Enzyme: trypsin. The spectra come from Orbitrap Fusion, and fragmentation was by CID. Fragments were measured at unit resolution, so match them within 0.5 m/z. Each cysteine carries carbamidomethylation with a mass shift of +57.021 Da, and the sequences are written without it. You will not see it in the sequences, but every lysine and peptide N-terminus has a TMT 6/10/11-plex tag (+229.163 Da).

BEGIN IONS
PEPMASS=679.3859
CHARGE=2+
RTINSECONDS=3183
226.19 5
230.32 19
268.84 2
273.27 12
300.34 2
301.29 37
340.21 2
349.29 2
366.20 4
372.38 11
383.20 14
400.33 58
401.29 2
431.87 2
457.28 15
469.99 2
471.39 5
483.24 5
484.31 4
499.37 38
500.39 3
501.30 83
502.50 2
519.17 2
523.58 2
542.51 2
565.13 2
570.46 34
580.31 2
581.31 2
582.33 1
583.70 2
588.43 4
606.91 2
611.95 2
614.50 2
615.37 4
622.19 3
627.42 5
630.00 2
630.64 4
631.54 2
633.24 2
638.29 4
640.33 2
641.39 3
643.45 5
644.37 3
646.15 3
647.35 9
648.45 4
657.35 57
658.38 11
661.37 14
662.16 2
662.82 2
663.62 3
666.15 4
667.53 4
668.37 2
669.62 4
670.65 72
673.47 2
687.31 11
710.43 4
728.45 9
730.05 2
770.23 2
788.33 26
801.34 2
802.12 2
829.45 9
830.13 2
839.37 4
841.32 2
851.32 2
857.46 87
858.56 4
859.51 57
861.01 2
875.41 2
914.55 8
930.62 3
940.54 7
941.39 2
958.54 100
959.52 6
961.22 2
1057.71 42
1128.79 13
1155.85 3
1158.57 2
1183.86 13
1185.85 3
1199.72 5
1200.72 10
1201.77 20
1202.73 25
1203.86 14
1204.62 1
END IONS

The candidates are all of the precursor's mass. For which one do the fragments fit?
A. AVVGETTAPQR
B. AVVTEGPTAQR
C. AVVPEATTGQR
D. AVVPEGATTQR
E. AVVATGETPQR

The answer is E, AVVATGETPQR.

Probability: 99%
Identified fragments:
y4	501.30
y6 +GE	687.31
y7 +T	788.33
y8 +A	859.51
y9 +V	958.54
y10 +V	1057.71
b1 +A	301.29
b3 +VV	499.37
b4 +A	570.46
b6 +TG	728.45
b7 +E	857.46
b10 +TPQ	1183.86
y3-NH3	383.20
y4-H2O	483.24
b6-H2O	710.43
a1	273.27
a2	372.38
a3	471.39
a5	643.45
a8	930.62
b2 or y3	400.33
precursor-H2O(2+)	670.65
b3 13C	500.39
y4 13C	502.50
b7 13C	858.56
y9 13C	959.52